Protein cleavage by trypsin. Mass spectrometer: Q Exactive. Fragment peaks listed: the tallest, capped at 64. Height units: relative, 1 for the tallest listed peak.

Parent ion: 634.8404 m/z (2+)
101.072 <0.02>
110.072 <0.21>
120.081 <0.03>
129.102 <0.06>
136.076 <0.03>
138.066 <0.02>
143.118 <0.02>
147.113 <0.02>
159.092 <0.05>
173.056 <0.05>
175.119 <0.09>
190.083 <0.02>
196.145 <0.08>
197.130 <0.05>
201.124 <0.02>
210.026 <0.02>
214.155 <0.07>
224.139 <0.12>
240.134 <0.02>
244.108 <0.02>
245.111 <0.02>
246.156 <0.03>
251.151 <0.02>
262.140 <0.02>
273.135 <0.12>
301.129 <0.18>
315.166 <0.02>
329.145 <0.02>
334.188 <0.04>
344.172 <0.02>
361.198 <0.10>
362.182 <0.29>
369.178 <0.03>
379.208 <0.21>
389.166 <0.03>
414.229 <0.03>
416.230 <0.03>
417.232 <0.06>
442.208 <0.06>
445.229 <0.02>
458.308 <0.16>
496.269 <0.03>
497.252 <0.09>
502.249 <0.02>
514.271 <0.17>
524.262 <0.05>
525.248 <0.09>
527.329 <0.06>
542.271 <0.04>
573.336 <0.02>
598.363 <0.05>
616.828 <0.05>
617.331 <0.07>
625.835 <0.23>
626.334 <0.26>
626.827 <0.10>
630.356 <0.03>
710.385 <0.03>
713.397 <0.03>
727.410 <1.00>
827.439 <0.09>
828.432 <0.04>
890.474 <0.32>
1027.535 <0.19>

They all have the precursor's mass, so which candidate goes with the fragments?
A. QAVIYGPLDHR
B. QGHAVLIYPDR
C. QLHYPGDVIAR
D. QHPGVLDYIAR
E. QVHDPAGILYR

QLHYPGDVIAR, candidate C. Matched b and y ions: 1 for A, 1 for B, 11 for C, 2 for D and 1 for E.

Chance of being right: 99%
Peak labels: {"101.072": "a1", "110.072": "immonium H", "136.076": "immonium Y", "173.056": "int. GD", "175.119": "y1", "214.155": "a2", "224.139": "b2-H2O", "246.156": "y2", "251.151": "int. LH", "273.135": "int. HY-CO", "301.129": "int. HY", "361.198": "b3-H2O", "362.182": "b3-NH3", "369.178": "int. PGDV", "379.208": "b3", "458.308": "y4", "514.271": "y9++", "524.262": "b4-H2O", "525.248": "b4-NH3", "542.271": "b4", "573.336": "y5", "625.835": "prec-H2O++", "626.334": "prec-NH3++", "630.356": "y6", "710.385": "y7-NH3", "727.410": "y7", "890.474": "y8", "1027.535": "y9"}